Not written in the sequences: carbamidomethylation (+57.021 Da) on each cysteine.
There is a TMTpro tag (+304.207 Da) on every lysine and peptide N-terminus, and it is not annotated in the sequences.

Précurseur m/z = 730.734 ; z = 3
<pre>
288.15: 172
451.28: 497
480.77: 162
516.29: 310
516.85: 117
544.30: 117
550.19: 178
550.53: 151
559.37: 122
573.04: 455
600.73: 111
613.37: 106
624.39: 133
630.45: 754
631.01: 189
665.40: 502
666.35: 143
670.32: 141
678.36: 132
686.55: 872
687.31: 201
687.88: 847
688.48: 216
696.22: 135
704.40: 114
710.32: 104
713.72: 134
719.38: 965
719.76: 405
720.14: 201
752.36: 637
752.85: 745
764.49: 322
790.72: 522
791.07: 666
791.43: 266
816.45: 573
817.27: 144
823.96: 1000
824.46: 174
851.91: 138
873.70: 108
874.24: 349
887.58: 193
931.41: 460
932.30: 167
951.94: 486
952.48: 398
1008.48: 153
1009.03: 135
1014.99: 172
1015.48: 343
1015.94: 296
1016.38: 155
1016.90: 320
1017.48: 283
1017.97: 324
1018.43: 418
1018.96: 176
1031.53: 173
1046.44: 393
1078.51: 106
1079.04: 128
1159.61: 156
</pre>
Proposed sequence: RAPLFAALDDEQAAELR
Posterior probability: 0.99
Modified residues: only the fixed ones; Molecular formula: C90[13C]7H157N25[15N]2O30
Labelled peaks:
687.88	b10^2
630.45	b9^2
752.85	b11^2
816.45	y7 or b12^2
951.94	b15^2
931.41	y8
573.04	b8^2
1046.44	y9
516.29	b7^2
887.58	b14^2
1031.53	b7
288.15	y2
932.30	y8 M+1
480.77	b6^2
1159.61	y10
1008.48	b16^2
670.32	y6-NH3
851.91	b13^2
559.37	y5

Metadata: The sample derives from Streptomyces formicae. The proteins were cleaved with trypsin. Instrument and fragmentation method: Orbitrap Eclipse, CID. Low-resolution MS/MS; allow 0.5 m/z on fragment masses.